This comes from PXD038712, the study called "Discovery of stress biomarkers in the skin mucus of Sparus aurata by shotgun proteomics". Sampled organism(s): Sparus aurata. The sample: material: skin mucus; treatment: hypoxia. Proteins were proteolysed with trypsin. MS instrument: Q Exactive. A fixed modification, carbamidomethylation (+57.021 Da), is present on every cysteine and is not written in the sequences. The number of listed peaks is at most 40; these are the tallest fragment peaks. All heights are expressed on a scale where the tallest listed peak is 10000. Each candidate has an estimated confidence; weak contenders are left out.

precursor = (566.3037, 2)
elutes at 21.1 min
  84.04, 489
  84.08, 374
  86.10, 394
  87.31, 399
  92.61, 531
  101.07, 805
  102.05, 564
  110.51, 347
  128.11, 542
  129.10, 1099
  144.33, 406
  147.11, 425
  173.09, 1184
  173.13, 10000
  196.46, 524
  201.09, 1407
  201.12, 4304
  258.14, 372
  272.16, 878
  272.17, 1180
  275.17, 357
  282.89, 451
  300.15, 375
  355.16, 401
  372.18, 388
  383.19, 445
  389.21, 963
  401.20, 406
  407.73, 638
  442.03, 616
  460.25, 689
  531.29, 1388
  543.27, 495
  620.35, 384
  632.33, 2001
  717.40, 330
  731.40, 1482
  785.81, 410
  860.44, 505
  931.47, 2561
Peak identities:
y1 +K: 147.11
y2 +Q: 275.17
y3 +N: 389.21
y4 +A: 460.25
y5 +A: 531.29
y6 +T: 632.33
y7 +V: 731.40
y8 +E: 860.44
y9 +A: 931.47
b2 +TV: 201.12
b3 +A: 272.16
b4 +E: 401.20
y1-H2O: 129.10
y2-NH3: 258.14
y3-NH3: 372.18
b4-H2O: 383.19
a2: 173.13
int. TA: 173.09
int. AE: 201.09
int. VAE: 300.15
Imm-E-H2O: 84.04
Imm-K-NH3: 84.08
Imm-Q: 101.07
Imm-E: 102.05
Assignment: TVAEVTAANQK
Assignment confidence: 99%
Also possible: none in contention
Modifications: none | Elemental formula: C47H82N14O18 | Monoisotopic mass: 1130.5932 Da | Explained intensity: 81% | From protein: Vitellogenin domain-containing protein (apobb.1, A0A671W882) | Location: 3322-3332 | Observed mass: 1130.593 Da | Order taken from the database: T1-V2